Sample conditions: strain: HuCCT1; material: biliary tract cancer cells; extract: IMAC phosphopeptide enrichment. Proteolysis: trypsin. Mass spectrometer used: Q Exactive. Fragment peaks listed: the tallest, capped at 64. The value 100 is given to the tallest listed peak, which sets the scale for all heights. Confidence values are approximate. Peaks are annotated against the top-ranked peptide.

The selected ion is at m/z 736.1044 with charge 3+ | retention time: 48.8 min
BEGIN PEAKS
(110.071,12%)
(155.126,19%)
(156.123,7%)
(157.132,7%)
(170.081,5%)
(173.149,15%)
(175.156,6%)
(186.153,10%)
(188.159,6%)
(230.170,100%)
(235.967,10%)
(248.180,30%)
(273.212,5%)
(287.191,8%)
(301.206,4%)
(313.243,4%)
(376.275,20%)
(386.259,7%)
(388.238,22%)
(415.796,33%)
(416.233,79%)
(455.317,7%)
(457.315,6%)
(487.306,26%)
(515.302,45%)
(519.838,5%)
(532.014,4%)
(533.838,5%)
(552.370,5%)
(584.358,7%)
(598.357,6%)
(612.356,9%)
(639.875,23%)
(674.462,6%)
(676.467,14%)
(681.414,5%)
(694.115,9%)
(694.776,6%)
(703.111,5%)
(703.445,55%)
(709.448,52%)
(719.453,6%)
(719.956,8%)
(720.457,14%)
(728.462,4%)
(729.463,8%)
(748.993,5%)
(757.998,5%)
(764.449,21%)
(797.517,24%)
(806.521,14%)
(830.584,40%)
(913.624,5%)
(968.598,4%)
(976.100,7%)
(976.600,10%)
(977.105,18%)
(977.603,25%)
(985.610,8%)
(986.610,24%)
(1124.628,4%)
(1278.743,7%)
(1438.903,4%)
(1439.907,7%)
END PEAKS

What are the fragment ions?
376.275 = y1 +K[TMT6plex], 830.584 = y3 +PK[TMT6plex], 415.796 = y3++, 287.191 = b1 +[TMT6plex]-G, 416.233 = b2 +E, 515.302 = b3 +V, 612.356 = b4 +P, 533.838 = b6++ +PK[TMT6plex], 598.357 = b7++ +E, 913.624 = y4-H3PO4, 457.315 = y4-H3PO4++, 748.993 = y7-H3PO4++, 797.517 = y8-H3PO4++, 1278.743 = b8-H3PO4, 639.875 = b8-H3PO4++, 388.238 = a2, 487.306 = a3, 584.358 = a4, 703.445 = prec-H3PO4+++, 455.317 = int(PK[TMT6plex]), 552.370 = int(PPK[TMT6plex]), 681.414 = int(PPK[TMT6plex]E), 230.170 = cleaved tag

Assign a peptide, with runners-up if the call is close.
[TMT6plex]-GEVPPK[TMT6plex]ET[Phospho]PK[TMT6plex]K[TMT6plex] (99%)